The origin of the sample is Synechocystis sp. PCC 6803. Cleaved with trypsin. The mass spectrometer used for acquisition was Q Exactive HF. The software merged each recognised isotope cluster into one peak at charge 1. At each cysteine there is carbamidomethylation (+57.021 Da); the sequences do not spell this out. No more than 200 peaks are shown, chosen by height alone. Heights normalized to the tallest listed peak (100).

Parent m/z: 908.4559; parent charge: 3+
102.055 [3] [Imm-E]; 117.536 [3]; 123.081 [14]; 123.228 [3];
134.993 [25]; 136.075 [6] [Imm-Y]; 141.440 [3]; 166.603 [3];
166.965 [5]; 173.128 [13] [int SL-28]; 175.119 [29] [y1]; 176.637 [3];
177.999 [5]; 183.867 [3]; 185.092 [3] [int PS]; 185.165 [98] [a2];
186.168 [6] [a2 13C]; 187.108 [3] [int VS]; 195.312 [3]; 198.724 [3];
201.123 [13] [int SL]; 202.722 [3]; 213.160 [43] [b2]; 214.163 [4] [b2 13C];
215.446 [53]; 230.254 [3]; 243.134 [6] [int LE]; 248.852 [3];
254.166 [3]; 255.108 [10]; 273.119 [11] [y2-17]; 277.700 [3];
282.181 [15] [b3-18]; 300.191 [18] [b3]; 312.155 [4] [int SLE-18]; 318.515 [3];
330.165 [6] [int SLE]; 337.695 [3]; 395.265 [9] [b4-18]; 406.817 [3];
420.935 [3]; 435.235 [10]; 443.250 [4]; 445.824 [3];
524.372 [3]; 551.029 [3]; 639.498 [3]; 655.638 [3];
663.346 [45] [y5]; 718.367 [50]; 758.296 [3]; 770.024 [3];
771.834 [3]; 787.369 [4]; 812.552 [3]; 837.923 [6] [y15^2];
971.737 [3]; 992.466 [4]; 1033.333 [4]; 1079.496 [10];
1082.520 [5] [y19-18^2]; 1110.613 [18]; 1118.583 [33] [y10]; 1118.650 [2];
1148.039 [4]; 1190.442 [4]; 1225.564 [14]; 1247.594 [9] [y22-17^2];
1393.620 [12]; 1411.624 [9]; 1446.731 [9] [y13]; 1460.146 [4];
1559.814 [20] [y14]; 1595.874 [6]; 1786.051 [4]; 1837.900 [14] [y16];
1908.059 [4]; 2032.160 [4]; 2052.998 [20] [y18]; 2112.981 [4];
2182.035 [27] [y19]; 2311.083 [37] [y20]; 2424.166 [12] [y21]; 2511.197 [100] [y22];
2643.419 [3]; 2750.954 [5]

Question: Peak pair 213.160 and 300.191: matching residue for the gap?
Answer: Measured gap 87.031 versus residue mass 87.032: a match to serine (S).

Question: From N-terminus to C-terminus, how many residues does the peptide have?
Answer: 24 residues.

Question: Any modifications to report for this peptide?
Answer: No, nothing to report.

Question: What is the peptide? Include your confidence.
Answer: IVSLEENTYDIGRDPSSAIPIYDR
Confidence: confident, 99%

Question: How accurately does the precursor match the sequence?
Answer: Computed m/z 908.4556, giving +0.3 ppm error.